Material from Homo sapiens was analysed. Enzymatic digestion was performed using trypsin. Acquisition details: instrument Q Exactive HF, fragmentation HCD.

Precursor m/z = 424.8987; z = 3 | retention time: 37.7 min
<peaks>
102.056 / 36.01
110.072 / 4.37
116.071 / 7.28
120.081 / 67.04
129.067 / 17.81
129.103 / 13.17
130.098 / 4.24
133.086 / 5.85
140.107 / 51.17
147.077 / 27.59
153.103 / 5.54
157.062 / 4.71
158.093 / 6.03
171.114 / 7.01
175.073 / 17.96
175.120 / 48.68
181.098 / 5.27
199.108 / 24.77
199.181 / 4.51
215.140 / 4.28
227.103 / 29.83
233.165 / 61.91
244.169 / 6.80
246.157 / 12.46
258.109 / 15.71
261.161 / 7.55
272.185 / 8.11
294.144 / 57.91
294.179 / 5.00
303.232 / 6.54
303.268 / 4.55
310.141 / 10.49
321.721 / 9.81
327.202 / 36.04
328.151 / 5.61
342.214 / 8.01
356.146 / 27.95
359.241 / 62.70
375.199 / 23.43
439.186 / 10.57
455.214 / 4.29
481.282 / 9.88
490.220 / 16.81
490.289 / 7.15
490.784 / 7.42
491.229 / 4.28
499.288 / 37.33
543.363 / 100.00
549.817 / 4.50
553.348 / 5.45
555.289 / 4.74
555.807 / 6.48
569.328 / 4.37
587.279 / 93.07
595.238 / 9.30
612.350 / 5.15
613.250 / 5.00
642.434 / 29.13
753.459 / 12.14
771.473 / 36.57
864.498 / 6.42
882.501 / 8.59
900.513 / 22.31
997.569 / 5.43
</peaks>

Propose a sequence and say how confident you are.
SSTPEEVK[Propionyl]K[Propionyl]R (confidence 90%)

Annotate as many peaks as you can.
175.120 y1
359.241 y2
543.363 y3
272.185 y3^2
642.434 y4
321.721 y4^2
771.473 y5
900.513 y6
997.569 y7
499.288 y7^2
549.817 y8^2
175.073 b2
158.093 y1-NH3
342.214 y2-NH3
753.459 y5-H2O
882.501 y6-H2O
490.289 y7-H2O^2
157.062 b2-H2O
258.109 b3-H2O
613.250 b6-H2O
147.077 a2
310.141 int(TPE-H2O)
328.151 int(TPE)
356.146 int(PEE)
455.214 int(PEEV)
102.056 imm(E)

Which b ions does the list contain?
b2.

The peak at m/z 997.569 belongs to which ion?
m/z 997.569 is assigned as y7, that is, the last 7 residues (PEEVKKR), charge 1+.

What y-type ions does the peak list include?
y1, y2, y3, y4, y5, y6, y7 and y8.